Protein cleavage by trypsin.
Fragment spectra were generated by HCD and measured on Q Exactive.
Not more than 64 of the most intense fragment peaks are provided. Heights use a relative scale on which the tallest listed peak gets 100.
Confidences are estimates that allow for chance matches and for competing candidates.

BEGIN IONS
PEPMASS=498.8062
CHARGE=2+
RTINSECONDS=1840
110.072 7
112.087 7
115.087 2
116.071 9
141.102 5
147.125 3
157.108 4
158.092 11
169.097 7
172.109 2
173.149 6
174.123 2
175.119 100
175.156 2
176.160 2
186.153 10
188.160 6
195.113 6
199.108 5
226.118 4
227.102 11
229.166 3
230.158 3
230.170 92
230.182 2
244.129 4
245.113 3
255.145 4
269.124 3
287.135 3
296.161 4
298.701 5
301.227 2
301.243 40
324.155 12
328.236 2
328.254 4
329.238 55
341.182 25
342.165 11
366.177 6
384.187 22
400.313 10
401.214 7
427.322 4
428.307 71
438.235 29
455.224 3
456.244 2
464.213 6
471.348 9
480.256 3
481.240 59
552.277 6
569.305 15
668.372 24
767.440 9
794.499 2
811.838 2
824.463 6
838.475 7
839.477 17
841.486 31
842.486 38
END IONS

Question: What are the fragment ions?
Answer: [(112.087, "R-NH3 immonium"), (141.102, "AP-CO internal"), (157.108, "y1-H2O"), (158.092, "y1-NH3"), (169.097, "AP internal"), (175.119, "y1"), (195.113, "PP internal"), (199.108, "PE-CO internal"), (227.102, "PE internal"), (230.170, "intact tag"), (287.135, "y2-NH3"), (301.243, "a1"), (324.155, "PPE internal"), (329.238, "b1"), (384.187, "y3-NH3"), (400.313, "a2"), (401.214, "y3"), (428.307, "b2"), (471.348, "a3"), (480.256, "y4-H2O"), (481.240, "y4-NH3"), (552.277, "y5-NH3"), (569.305, "y5"), (668.372, "y6")]

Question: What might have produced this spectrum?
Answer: [+229.1629]-VVAPPER
Certainty: 90%
Alternative assignments: none close